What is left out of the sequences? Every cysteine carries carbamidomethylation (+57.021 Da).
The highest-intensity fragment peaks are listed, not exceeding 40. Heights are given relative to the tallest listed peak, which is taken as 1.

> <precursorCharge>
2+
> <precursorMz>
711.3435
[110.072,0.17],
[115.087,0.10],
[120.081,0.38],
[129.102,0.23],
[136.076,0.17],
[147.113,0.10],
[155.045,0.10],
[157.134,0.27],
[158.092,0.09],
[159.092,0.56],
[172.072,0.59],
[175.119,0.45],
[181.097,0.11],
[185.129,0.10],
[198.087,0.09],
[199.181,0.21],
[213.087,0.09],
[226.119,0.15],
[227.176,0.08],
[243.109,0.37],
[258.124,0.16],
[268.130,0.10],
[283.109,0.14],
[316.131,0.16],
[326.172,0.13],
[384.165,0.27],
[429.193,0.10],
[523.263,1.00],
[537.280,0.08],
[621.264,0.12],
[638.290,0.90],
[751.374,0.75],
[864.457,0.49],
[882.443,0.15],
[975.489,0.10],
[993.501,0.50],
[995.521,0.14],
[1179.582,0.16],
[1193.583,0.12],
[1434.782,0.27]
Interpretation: GNAWEIIDGSGFR
How sure: secure, 99%
Modifications: none | Calculated mass: 1420.6735 Da | Error: -0.8 ppm | Bonds covered: 8 of 12 | Neutral mass: 1420.672 Da | Order not shown by the fragments: G1-N2, G9-F12
Annotated peaks:
523.263 y5
638.290 y6
751.374 y7
172.072 b2
159.092 W immonium
993.501 y9
864.457 y8
175.119 y1
120.081 F immonium
243.109 b3
199.181 int II-CO
1179.582 y10
316.131 int WE
258.124 int AW
621.264 y6-NH3
975.489 y9-H2O
155.045 b2-NH3
429.193 b4
158.092 y1-NH3
227.176 int II

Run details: Organisms in this study: Spodoptera frugiperda and Trichoplusia ni. Experimental condition: strain: Sf21; material: cells; extract: tryptic peptides, high pH reversed-phase prefractionated; method: MaxQuant Andromeda peak list, HCD FTMS. Protease for the digest: trypsin. Note that fragments of known charge are reported as if singly charged.